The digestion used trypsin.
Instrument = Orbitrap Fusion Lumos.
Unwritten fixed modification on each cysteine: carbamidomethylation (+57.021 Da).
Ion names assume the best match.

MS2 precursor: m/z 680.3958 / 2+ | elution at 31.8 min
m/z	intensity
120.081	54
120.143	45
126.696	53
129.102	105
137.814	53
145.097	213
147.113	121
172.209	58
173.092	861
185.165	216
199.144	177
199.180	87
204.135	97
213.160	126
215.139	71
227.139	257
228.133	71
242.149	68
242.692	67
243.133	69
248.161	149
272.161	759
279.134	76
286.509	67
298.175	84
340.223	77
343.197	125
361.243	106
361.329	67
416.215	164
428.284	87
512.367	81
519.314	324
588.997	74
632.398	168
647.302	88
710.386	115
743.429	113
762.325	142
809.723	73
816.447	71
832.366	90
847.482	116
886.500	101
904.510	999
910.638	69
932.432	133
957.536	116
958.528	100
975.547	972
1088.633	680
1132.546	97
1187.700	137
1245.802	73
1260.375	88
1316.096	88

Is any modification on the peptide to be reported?
Negative.

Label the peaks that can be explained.
y1 147.113
y2 248.161
y3 361.243
y5 519.314
y6 632.398
y8 847.482
y9 904.510
y10 975.547
y11 1088.633
y12 1187.700
b2 173.092
b3 272.161
y1-H2O 129.102
y7-NH3 743.429
y9-H2O 886.500
y10-H2O 957.536
y10-NH3 958.528
b8-H2O 710.386
a2 145.097
internal VL-CO 185.165
internal VL 213.160
internal TL 215.139
internal QI 242.149

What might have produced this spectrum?
TAVLAGSQIGTLTK, 99%

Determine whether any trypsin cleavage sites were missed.
Zero missed sites.

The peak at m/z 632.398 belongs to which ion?
You are looking at y6 at m/z 632.398, which corresponds to the last 6 residues (IGTLTK), charge 1+.